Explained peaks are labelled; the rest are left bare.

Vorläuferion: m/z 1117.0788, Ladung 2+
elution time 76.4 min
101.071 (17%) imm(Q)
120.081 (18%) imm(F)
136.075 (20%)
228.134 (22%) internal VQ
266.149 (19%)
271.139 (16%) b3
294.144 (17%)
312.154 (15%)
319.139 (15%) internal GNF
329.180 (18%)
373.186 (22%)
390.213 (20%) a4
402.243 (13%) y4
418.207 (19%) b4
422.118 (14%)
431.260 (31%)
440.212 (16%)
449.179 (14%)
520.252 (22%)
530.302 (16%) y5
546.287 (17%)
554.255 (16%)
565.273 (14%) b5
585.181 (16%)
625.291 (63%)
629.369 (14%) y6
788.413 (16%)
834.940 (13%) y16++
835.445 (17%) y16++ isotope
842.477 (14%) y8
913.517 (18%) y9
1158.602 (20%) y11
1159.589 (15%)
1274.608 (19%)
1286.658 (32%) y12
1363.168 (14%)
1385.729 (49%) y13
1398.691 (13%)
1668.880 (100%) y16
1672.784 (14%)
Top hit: VGNFFPSVVQNMANVVQGAVR, probability 0.99
Modified residues: none
Chemical formula: C99H157N29O28S
Theoretical neutral mass: 2232.1474 Da
Mass error: -1.9 ppm
Explained intensity: 52%
From protein: Uncharacterized protein LOC116307005 (LOC116307005, A0A6P8J4T9)
Residues: 4961-4981
Observed mass: 2232.143 Da
Order not shown by the fragments: V1-N3, P6-V8, N11-M12, N14-V15, G18-R21

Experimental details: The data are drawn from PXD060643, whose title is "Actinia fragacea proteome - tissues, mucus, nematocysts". The sample was prepared from Actinia fragacea. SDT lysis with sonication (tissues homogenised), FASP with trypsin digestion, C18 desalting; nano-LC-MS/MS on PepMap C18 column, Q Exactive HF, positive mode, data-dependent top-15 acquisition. Sample details: material: nematocysts; extract: SDT buffer protein extract, trypsin digest. The digest was prepared with trypsin. Instrument used: Q Exactive HF.